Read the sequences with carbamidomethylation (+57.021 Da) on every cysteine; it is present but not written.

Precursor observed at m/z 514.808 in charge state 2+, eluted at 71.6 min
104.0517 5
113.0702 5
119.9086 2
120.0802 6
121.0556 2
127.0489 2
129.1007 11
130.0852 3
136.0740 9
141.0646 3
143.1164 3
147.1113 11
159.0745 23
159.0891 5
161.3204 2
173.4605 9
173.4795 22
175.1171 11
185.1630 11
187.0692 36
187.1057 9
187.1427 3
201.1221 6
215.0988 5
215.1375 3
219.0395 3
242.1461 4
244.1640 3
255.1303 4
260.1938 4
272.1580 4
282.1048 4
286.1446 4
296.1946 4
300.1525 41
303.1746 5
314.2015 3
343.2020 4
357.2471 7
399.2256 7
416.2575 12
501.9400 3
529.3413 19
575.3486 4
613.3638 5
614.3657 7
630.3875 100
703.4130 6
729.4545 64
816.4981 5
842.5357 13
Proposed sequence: DALVTILQR
Estimated confidence: very strong
Modifications: none
Monoisotopic mass: 1027.6026 Da
Share of listed intensity explained: 66%
Bond coverage: 7 of 8
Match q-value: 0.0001
Protein: Anion exchange protein (H4Q32_010295, A0ABQ8MUB0)
Observed mass: 1027.601 Da
Peak annotations: 159.0745 a2, 175.1171 y1, 187.0692 b2, 187.1427 int. TI-28, 201.1221 int. VT, 215.1375 int. TI, 242.1461 int. LQ, 272.1580 a3, 286.1446 y2-17, 296.1946 int. LVT-18, 300.1525 b3, 303.1746 y2, 314.2015 int. LVT, 416.2575 y3, 529.3413 y4, 613.3638 y5-17, 630.3875 y5, 729.4545 y6, 842.5357 y7

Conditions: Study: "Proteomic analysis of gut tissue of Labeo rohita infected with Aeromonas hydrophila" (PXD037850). Taxonomy: Labeo rohita. Experimental condition: material: intestine tissue; treatment: vehicle (PBS injection); time: 48 hours post infection. Protease: trypsin. The instrument in this experiment was Orbitrap Fusion; ions were fragmented by HCD.